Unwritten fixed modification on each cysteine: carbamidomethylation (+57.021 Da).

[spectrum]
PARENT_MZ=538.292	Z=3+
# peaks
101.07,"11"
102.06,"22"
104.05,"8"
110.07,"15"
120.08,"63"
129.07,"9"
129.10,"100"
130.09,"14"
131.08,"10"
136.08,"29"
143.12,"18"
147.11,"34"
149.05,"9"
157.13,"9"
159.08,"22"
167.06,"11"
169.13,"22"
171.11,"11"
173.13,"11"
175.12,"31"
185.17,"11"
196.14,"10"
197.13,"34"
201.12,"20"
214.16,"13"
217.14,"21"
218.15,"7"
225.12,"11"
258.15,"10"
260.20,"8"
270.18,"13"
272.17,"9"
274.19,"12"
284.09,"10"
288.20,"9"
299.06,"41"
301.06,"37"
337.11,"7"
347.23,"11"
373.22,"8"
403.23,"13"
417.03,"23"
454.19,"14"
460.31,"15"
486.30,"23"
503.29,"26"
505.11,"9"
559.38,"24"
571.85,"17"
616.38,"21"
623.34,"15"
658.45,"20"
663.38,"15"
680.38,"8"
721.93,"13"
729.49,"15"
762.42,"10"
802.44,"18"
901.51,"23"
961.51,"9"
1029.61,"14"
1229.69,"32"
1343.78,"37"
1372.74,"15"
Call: LMDPPSNEAVVLSIK
Assignment confidence: fairly confident
Modifications: none
Calculated monoisotopic mass: 1611.8542 Da
Intensity explained: 25%
Backbone bonds with an ion: 7 of 14
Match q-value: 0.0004
From protein: ATP-dependent DNA/RNA helicase DHX36 (Dhx36, Q8VHK9)
Location: 651-665
Neutral mass: 1611.854 Da
Residues the ladder does not order: L1-E8
What each peak is:
mz,ion
102.06,E immonium
104.05,M immonium
129.10,y1-H2O
130.09,y1-NH3
147.11,y1
217.14,a2
260.20,y2
347.23,y3
460.31,y4
559.38,y5
658.45,y6
729.49,y7

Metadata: Taxonomy: Mus musculus. Proteolysis: trypsin. Run on Q Exactive HF. Multiply charged fragments may be listed at their singly charged m/z, since the data were charge-deconvoluted.